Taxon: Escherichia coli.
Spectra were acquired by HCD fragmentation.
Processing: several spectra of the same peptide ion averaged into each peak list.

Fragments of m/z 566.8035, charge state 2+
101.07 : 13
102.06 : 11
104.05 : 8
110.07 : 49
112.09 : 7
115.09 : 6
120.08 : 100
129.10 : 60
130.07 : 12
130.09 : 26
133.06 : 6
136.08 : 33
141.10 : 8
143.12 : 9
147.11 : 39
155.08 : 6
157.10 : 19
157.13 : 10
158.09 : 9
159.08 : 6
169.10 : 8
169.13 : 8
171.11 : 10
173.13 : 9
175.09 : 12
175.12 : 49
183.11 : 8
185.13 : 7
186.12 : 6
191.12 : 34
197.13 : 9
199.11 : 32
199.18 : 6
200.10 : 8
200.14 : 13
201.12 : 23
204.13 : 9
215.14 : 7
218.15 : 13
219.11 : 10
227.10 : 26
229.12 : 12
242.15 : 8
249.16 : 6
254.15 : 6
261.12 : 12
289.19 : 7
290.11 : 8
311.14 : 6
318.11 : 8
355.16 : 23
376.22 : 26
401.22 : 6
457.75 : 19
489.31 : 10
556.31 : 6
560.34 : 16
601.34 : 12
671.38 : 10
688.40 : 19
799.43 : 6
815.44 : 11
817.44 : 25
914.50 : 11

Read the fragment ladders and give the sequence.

The neutral mass of the precursor (m/z 566.8035, 2+) is 1131.592 Da.

y ions, from the C-terminus, starting at water plus a proton (19.018):
y1 147.11: +128.09 = K
y2 218.15: +71.04 = A
y3 289.19: +71.04 = A
y4 376.22: +87.03 = S
y5 489.31: +113.09 = L/I
y6 560.34: +71.03 = A
y7 688.40: +128.06 = Q
y8 817.44: +129.04 = E
y9 914.50: +97.06 = P
Difference between MH+ and the last y ion: 218.10 = a gap that may be A + F (this step gives no order)

That gives <218.10>PEQALSAAK; these steps do not settle the rest. Each L may be isoleucine.

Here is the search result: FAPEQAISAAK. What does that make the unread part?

FA weighs 218.106, for the gap of 218.10.
Whole peptide: calculated 1131.592 Da, measured 1131.592.

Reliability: near certain
Peak identities: y1 = 147.11 | y2 = 218.15 | y3 = 289.19 | y4 = 376.22 | y5 = 489.31 | y6 = 560.34 | y7 = 688.40 | y8 = 817.44 | y9 = 914.50 | y9^2+ = 457.75 | b2 = 219.11 | y1-18 = 129.10 | y1-17 = 130.09 | y2-18 = 200.14 | y2-17 = 201.12 | y7-17 = 671.38 | y8-18 = 799.43 | a2 = 191.12 | internal PEQ = 355.16 | immonium Q = 101.07 | immonium E = 102.06 | immonium F = 120.08